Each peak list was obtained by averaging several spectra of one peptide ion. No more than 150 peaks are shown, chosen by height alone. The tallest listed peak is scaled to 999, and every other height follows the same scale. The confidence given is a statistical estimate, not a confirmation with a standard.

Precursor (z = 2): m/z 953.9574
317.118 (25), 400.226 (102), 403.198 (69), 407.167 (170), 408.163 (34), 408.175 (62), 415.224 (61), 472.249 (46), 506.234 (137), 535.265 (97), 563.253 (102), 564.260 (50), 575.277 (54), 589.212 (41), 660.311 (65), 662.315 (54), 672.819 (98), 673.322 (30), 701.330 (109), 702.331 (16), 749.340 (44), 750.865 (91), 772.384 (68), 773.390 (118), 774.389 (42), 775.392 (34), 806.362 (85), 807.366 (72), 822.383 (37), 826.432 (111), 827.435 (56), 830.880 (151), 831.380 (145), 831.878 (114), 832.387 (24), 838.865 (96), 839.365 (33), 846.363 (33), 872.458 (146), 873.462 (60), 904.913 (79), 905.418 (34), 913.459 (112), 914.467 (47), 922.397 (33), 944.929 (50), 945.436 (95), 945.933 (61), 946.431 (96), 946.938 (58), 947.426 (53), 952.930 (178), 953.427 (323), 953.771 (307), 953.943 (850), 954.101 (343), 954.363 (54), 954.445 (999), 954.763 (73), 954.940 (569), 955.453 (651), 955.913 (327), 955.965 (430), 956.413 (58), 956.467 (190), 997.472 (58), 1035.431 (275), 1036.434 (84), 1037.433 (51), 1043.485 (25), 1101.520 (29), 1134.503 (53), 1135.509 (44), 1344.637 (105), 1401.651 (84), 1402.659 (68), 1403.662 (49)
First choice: VFC[+57.0215]VGPLVNDGSSTAGGGGR (prob. 99%)
Modifications: carbamidomethylation on C3
Explained intensity: 65%
Bonds covered: 12 of 19
Peak labels: C[+57.0215]VG internal = 317.118; y5 = 403.198; b3 = 407.167; b3 M+1 = 408.175; b4 = 506.234; a5 = 535.265; b5 = 563.253; b5 M+1 = 564.260; y7 = 575.277; b6 = 660.311; y8 = 662.315; y15^2 = 672.819; y15^2 M+1 = 673.322; y16^2 = 701.330; y9 = 749.340; y17^2 = 750.865; b7 = 773.390; b7 M+1 = 774.389; b7 M+2 = 775.392; y10 = 806.362; y10 M+1 = 807.366; y18^2 = 830.880; y18^2 M+1 = 831.380; y18^2 M+2 = 831.878; y18^2 M+3 = 832.387; b8 = 872.458; b8 M+1 = 873.462; prec-H2O^2 = 944.929; prec-NH3^2 = 945.436; prec-NH3^2 M+1 = 945.933; prec-NH3^2 M+2 = 946.431; prec-NH3^2 M+3 = 946.938; prec^2 = 953.943; prec^2 M+1 = 954.445; prec^2 M+2 = 954.940; prec^2 M+3 = 955.453; y12 = 1035.431; y12 M+1 = 1036.434; y12 M+2 = 1037.433; b10 = 1101.520; y13 = 1134.503; y13 M+1 = 1135.509; y15 = 1344.637; y16 = 1401.651; y16 M+1 = 1402.659; y16 M+2 = 1403.662

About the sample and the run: The sample was obtained from Zea mays. Peptides were fragmented with CID.